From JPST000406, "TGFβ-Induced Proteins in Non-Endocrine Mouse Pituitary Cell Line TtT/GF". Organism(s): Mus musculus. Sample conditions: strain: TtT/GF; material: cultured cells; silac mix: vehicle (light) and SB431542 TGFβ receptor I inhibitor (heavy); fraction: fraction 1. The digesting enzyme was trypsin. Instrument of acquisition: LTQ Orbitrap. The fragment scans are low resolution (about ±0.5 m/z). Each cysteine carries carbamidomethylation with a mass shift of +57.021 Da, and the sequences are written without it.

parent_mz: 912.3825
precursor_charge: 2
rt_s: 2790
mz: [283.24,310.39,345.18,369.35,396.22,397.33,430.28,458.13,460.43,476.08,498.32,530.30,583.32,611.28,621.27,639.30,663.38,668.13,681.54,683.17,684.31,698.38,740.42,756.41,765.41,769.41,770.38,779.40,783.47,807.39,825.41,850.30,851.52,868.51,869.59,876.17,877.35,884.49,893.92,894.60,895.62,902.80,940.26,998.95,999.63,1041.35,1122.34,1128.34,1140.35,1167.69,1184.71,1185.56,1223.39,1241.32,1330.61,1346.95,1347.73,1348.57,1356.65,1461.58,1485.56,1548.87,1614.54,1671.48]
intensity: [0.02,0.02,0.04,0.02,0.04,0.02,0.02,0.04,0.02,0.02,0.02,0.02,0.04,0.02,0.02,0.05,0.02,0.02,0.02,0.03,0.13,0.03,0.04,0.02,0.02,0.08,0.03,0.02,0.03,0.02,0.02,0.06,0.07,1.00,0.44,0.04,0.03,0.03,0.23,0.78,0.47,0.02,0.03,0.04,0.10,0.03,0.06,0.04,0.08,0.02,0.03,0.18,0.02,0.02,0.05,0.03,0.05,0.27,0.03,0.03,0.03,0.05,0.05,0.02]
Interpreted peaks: 583.32 (y5), 684.31 (y6 +T), 783.47 (y7 +V), 884.49 (y8 +T), 999.63 (y9 +D), 1128.34 (y10 +E), 1185.56 (y11 +G), 1348.57 (y12 +Y), 1461.58 (y13 +I), 1548.87 (y14 +S), 639.30 (b5), 825.41 (b7 +GE), 940.26 (b8 +D), 1041.35 (b9 +T), 1140.35 (b10 +V), 1356.65 (b12 +TD), 1485.56 (b13 +E), 1614.54 (b14 +E), 765.41 (y7-H2O), 1330.61 (y12-H2O), 345.18 (b3-H2O), 458.13 (b4-H2O), 621.27 (b5-H2O), 807.39 (b7-H2O), 1122.34 (b10-H2O), 1223.39 (b11-H2O)
ID: DCSIYGEDTVTDEEGK[Label:13C(6)]
Certainty: 99%
Alternatives: none close
PTMs: a heavy SILAC label on K16
Bonds covered: 13 of 15
From protein: BOS complex subunit NOMO1 (Nomo1, Q6GQT9)
Organism: Mus musculus
Neutral mass: 1822.750 Da